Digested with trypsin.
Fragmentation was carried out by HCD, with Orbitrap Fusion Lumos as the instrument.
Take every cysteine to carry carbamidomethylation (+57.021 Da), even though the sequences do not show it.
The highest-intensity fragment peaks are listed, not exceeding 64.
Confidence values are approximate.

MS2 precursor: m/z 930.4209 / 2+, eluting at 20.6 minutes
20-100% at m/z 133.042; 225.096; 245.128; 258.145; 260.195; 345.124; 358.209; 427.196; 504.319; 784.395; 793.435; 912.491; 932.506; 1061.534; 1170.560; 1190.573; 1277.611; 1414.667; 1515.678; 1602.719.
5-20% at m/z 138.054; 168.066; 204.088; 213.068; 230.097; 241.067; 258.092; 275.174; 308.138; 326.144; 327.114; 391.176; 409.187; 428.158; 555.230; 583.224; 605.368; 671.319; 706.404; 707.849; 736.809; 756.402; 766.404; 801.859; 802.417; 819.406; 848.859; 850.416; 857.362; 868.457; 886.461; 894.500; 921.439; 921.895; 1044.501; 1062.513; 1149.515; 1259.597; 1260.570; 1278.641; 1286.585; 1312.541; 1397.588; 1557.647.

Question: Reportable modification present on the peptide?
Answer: No modification to report.

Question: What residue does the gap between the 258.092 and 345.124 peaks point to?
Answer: For a gap of 87.032, the match is serine (S), with residue mass 87.032.

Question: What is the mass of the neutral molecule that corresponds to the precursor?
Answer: Subtract 1.00728 from the m/z and multiply the result by 2: 1858.827 Da.

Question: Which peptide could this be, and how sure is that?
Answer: {"CPSTHSEELRDCIQK": "secure, 99%"}

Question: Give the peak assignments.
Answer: 133.042 a1 | 230.097 a2 | 258.092 b2 | 258.145 y2-NH3 | 275.174 y2 | 326.144 internal STH | 327.114 b3-H2O | 345.124 b3 | 428.158 b4-H2O | 555.230 a5 | 583.224 b5 | 707.849 y11 2+ | 736.809 b12 2+ | 819.406 y6 | 848.859 b14-NH3 2+ | 850.416 y14 2+ | 857.362 b14 2+ | 921.895 precursor-NH3 2+ | 932.506 y7 | 1044.501 y8-NH3 | 1061.534 y8 | 1190.573 y9 | 1259.597 y10-H2O | 1260.570 y10-NH3 | 1277.611 y10 | 1312.541 b11 | 1414.667 y11